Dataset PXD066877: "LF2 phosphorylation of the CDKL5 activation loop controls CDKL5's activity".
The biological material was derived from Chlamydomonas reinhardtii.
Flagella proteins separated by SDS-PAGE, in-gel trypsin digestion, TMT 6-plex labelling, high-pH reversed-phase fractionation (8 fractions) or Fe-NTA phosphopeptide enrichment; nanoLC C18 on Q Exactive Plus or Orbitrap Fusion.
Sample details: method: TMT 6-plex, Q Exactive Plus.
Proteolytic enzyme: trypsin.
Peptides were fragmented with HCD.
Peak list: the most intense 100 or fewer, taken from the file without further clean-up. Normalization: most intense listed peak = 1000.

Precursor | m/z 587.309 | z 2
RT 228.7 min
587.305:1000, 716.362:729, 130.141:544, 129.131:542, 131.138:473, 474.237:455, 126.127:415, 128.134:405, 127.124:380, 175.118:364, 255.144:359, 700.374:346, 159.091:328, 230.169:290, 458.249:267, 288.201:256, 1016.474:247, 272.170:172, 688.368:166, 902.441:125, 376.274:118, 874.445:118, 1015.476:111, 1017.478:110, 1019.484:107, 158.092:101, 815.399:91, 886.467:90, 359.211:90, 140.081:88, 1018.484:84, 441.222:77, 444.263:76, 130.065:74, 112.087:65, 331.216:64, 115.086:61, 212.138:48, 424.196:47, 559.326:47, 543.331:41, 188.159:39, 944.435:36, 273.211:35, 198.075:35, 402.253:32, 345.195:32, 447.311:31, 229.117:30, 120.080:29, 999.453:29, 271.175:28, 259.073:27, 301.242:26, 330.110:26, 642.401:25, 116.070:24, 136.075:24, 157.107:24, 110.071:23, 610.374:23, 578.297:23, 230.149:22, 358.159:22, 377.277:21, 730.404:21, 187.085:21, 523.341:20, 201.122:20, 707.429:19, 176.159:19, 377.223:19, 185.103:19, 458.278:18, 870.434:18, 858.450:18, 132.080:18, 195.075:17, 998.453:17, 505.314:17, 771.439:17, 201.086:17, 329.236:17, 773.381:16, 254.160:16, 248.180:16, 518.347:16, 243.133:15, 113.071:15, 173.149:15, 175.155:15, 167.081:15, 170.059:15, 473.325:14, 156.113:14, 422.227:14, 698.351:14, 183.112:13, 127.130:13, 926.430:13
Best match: (tmt)-EDLEWPR, 95%
Mods: a TMT 6/10/11-plex tag on the N-terminus | Theoretical neutral mass: 1172.6029 Da | Share of listed intensity explained: 76% | Bonds covered: 5 of 6 | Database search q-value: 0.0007 | Species: Chlamydomonas reinhardtii | Order not shown by the fragments: L3-E4
Assignments:
  112.087 imm R-NH3
  126.127 reporter ion
  127.124 reporter ion
  127.130 reporter ion
  128.134 reporter ion
  129.131 reporter ion
  130.141 reporter ion
  131.138 reporter ion
  157.107 y1-H2O
  158.092 y1-NH3
  159.091 imm W
  175.118 y1
  201.122 internal-DL-CO
  229.117 internal-DL
  230.169 tag ion
  243.133 internal-LE
  254.160 y2-H2O
  255.144 y2-NH3
  272.170 y2
  331.216 a1
  358.159 internal-DLE
  359.211 b1
  441.222 y3-NH3
  458.249 y3
  474.237 b2
  559.326 a3
  578.297 precursor-H2O 2+
  587.305 precursor 2+
  688.368 a4
  698.351 b4-H2O
  700.374 y5
  716.362 b4
  815.399 y6
  874.445 a5
  902.441 b5
Probably co-isolated: (tmt)-VDVVEDIR/2 at m/z 587.34, with y2 288.201, b2 444.263, b3 543.331, b4 642.401, y6 730.404, b5 771.439, b6 886.467